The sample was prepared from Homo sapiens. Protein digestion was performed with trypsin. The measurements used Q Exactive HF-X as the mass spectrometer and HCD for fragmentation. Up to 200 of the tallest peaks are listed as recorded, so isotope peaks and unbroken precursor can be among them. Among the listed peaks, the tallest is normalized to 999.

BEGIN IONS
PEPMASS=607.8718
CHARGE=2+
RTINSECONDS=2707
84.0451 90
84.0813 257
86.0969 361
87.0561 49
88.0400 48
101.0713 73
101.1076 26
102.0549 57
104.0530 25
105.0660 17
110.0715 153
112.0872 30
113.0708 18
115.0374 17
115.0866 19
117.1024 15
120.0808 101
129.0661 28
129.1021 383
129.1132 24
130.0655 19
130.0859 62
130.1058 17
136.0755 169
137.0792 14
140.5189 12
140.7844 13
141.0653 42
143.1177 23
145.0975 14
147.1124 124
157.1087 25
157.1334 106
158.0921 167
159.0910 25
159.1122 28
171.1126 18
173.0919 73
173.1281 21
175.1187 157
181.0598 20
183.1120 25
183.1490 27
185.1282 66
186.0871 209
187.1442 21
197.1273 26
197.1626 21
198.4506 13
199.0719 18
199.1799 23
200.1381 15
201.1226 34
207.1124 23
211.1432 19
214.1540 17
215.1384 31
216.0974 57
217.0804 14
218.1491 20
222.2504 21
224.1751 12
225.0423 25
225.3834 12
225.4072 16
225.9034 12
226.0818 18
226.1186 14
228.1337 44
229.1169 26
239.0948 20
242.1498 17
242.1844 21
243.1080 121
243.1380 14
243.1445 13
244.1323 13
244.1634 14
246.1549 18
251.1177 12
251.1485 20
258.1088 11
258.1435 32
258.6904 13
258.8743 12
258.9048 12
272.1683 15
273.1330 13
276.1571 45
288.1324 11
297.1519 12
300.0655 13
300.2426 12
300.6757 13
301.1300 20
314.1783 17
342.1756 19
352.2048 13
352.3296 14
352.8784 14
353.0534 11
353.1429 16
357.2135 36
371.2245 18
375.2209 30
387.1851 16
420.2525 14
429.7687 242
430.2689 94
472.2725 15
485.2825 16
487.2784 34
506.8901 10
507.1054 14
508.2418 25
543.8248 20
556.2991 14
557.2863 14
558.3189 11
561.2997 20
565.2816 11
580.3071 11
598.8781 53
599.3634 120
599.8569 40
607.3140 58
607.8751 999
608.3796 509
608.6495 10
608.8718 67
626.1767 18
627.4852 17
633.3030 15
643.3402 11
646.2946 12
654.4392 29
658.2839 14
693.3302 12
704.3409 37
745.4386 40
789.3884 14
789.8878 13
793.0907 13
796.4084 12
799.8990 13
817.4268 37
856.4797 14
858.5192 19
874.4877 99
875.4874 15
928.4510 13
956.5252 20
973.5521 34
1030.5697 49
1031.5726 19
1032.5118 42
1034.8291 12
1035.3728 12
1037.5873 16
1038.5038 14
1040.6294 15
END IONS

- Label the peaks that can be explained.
  84.0813 → imm(K-NH3)
86.0969 → imm(L/I)
88.0400 → imm(D)
101.1076 → a(1)
112.0872 → imm(R-NH3)
120.0808 → imm(F)
129.1132 → imm(R)
157.1087 → y(1)-H2O
158.0921 → y(1)-NH3
175.1187 → y(1)
224.1751 → b(2)-H2O
242.1844 → b(2)
357.2135 → b(3)
429.7687 → y(7)^2
430.2689 → y(7)^2+i
487.2784 → y(8)^2
543.8248 → y(9)^2
561.2997 → b(5)
598.8781 → parent-H2O^2
599.3634 → parent-NH3^2
607.8751 → parent^2
608.3796 → parent^2+i
654.4392 → y(5)
858.5192 → y(7)
956.5252 → y(8)-NH3
973.5521 → y(8)
1040.6294 → b(9)

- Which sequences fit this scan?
  KLDGFPLLRR
How sure: very high

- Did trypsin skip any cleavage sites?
  2; cleavage was missed after K1 and R9.

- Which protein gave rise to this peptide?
  U2 small nuclear ribonucleoprotein A' (SNRPA1, P09661), residues 56 to 65.

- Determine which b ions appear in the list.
  b2, b3, b5 and b9.